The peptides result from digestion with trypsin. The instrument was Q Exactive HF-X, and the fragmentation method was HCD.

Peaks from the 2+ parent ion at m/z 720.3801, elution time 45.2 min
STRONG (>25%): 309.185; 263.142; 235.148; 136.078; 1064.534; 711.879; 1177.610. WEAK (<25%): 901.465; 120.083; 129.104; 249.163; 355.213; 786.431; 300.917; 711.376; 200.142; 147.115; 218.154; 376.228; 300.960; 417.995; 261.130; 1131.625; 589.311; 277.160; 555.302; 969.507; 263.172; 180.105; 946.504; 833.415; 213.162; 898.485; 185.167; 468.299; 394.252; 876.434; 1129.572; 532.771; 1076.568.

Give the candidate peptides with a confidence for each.
VYIYDNGFLHAK
Estimated confidence: 0.99
Not ruled out: n/a

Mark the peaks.
mz,ion
120.083,imm F
129.104,y1-H2O
136.078,imm Y
147.115,y1
200.142,y2-H2O
218.154,y2
235.148,a2
249.163,internal YI-CO
263.142,b2
277.160,internal YI
355.213,y3
376.228,b3
468.299,y4
532.771,y9^2
589.311,y10^2
711.376,p-H2O^2
711.879,p-NH3^2
786.431,y7
901.465,y8
1064.534,y9
1177.610,y10

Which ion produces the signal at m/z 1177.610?
The ion observed at m/z 1177.610 is y10. It represents the last 10 residues (IYDNGFLHAK), charge 1+.

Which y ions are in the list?
y1, y2, y3, y4, y7, y8, y9 and y10.

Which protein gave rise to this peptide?
Cardiolipin synthase (cls, A0AAW8R9I4, Carnobacterium divergens), residues 391 to 402 (other genes whose proteins hold it: 1).